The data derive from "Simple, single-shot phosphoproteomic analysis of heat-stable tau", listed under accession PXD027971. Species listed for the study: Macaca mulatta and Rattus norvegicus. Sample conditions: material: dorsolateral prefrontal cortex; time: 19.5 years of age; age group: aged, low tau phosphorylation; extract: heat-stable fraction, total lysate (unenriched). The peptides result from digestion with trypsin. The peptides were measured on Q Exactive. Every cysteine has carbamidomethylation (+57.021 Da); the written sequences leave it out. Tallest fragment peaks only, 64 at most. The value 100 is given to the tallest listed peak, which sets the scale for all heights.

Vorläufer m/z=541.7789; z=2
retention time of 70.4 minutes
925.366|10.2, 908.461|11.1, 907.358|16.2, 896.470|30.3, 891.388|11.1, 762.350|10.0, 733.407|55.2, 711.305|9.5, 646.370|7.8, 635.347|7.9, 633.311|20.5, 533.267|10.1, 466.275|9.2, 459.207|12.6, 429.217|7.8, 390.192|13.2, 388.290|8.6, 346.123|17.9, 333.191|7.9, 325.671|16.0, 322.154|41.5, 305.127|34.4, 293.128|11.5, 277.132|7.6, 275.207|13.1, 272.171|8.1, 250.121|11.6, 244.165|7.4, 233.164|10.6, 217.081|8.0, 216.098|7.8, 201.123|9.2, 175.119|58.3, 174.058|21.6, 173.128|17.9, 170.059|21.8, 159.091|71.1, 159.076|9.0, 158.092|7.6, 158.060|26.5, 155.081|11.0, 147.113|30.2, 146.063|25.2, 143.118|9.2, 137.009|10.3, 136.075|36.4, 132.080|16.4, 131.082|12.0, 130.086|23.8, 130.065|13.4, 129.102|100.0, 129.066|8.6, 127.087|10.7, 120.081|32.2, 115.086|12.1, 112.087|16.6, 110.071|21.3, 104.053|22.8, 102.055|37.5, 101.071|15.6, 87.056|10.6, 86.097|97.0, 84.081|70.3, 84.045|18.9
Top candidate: WYSEELKK 0.99
Precursor mass error: -1.1 ppm
Intensity explained: 50%
Bond coverage: 6 of 7
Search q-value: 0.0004
Observed mass: 1081.543 Da
Identified fragments: 84.045 imm(E-H2O), 84.081 imm(K-NH3), 86.097 imm(L/I), 102.055 imm(E), 129.102 y1-H2O, 130.086 y1-NH3, 136.075 imm(Y), 147.113 y1, 159.091 imm(W), 275.207 y2, 322.154 a2, 346.123 SEE internal, 388.290 y3, 459.207 SEEL internal, 533.267 precursor-NH3^2, 646.370 y5, 733.407 y6, 896.470 y7